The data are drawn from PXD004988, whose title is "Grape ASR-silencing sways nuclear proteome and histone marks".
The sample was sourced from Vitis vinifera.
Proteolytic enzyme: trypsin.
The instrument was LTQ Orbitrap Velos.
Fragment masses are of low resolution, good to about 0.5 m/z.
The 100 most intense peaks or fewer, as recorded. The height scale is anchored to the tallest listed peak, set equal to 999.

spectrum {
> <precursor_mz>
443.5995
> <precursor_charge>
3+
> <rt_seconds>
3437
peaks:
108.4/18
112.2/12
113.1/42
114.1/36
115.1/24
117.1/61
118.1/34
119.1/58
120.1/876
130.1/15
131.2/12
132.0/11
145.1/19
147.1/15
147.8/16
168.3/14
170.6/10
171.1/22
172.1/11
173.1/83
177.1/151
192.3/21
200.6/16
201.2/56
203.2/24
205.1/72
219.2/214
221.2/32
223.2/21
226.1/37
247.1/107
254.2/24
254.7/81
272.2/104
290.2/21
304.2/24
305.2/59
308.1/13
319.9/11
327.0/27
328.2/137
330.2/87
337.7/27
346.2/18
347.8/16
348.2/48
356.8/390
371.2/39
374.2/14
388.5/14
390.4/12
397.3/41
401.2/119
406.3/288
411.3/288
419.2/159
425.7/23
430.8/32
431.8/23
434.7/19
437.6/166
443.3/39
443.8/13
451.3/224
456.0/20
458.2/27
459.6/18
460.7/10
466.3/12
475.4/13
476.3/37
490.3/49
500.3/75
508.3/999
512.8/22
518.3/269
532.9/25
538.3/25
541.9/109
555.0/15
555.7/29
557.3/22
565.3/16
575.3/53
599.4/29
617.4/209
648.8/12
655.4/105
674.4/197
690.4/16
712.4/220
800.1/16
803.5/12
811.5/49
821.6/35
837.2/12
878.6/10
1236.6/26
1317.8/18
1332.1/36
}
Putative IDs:
1) FVTAVVGFGK[+304.2054], confident, 99%
Theoretical neutral mass: 1327.7807 Da; Precursor error: -3.0 ppm; Bonds covered: 8 of 9; Neutral mass: 1327.777 Da; Residues whose order the peaks leave open: F1-V2
Fragment assignments:
  451.3 y1
  226.1 y1 2+
  508.3 y2
  254.7 y2 2+
  655.4 y3
  328.2 y3 2+
  712.4 y4
  356.8 y4 2+
  811.5 y5
  406.3 y5 2+
  541.9 y8 2+
  247.1 b2
  348.2 b3
  419.2 b4
  518.3 b5
  617.4 b6
  674.4 b7
  337.7 b7 2+
  821.6 b8
  411.3 b8 2+
  532.9 y8-H2O 2+
  330.2 b3-H2O
  401.2 b4-H2O
  500.3 b5-H2O
  599.4 b6-H2O
  430.8 b9-H2O 2+
  219.2 a2
  437.6 precursor-H2O 3+